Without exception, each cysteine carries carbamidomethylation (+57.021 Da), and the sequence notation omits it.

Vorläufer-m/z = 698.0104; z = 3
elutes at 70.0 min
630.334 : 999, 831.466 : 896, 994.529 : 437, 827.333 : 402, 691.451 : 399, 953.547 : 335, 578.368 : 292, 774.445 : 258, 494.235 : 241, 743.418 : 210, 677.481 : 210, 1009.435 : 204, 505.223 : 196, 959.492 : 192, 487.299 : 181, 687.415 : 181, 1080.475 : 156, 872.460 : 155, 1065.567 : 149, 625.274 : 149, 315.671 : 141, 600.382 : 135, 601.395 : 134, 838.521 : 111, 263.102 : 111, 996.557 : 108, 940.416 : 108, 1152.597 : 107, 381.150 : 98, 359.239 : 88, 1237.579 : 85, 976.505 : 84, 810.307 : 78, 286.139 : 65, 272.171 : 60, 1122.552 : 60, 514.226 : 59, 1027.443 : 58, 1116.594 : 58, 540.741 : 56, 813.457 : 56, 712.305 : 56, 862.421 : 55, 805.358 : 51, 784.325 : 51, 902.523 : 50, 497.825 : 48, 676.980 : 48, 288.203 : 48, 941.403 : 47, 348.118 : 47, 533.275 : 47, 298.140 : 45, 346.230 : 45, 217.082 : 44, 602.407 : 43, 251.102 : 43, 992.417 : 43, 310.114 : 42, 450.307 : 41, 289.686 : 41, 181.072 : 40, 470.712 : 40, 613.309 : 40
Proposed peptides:
* [Carbamyl]-HEALMSDLSAYGSSIQALR (prob. 0.99)
Mods: carbamylation on the N-terminus; Molecular formula: C88H142N26O31S; Mass error: +1.8 ppm; Cleavages seen: 17 of 18; Protein match: Spectrin alpha chain, non-erythrocytic 1 (SPTAN1, Q13813); Protein positions: 932-950
Identified fragments:
181.072 b1
288.203 y2
310.114 b2
359.239 y3
381.150 b3
470.712 b8^2
487.299 y4
494.235 b4
505.223 b9-18^2
514.226 b9^2
540.741 b10-18^2
600.382 y5
625.274 b5
687.415 y6
712.305 b6
774.445 y7
813.457 y8-18
827.333 b7
831.466 y8
940.416 b8
994.529 y9
1009.435 b9-18
1027.443 b9
1065.567 y10
1080.475 b10-18
1152.597 y11

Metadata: Sample species: Homo sapiens. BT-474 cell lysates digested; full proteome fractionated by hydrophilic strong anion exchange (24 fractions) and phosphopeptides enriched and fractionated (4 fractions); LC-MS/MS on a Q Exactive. The sample: strain: BT-474; material: cultured breast cancer cells; extract: full proteome, hydrophilic strong anion exchange fractionation; fraction: 13. The digest was prepared with trypsin. The fragments were produced by HCD.